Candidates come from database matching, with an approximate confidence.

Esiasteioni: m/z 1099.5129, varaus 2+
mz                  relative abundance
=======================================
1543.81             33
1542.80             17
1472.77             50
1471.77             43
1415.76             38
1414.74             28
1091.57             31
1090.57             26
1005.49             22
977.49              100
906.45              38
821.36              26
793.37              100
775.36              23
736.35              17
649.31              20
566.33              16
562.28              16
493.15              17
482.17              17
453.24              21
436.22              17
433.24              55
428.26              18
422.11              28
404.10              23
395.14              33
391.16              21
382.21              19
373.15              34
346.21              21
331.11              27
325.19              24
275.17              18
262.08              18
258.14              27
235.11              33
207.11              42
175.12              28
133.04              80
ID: [Carbamyl]-SFC[Carbamidomethyl]SMAGPNLIAIGSSESAQK
Estimated probability: 0.99
Mods: carbamylation on the N-terminus and carbamidomethylation on C3; Monoisotopic mass: 2197.0144 Da; Precursor error: -1.4 ppm; Neutral mass: 2197.011 Da
Annotation:
133.04 → imm C(cam)
258.14 → y2-NH3
275.17 → y2
325.19 → PNL internal
346.21 → y3
382.21 → GPNL internal
395.14 → FC[Carbamidomethyl]S internal
433.24 → y4
562.28 → y5
649.31 → y6
736.35 → y7
775.36 → y8-H2O
793.37 → y8
906.45 → y9
977.49 → y10
1090.57 → y11
1091.57 → y11 13C
1414.74 → y14
1415.76 → y14 13C
1471.77 → y15
1472.77 → y15 13C
1542.80 → y16

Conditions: Sample: Homo sapiens. Sample details: clinical group: histologically normal; time: adult; material: frontal cortex; extract: SDS-PAGE gel protein fractionation; method: gel fractionation, LTQ Orbitrap Elite; fraction: 18. Protease: trypsin. MS/MS fragmentation: HCD.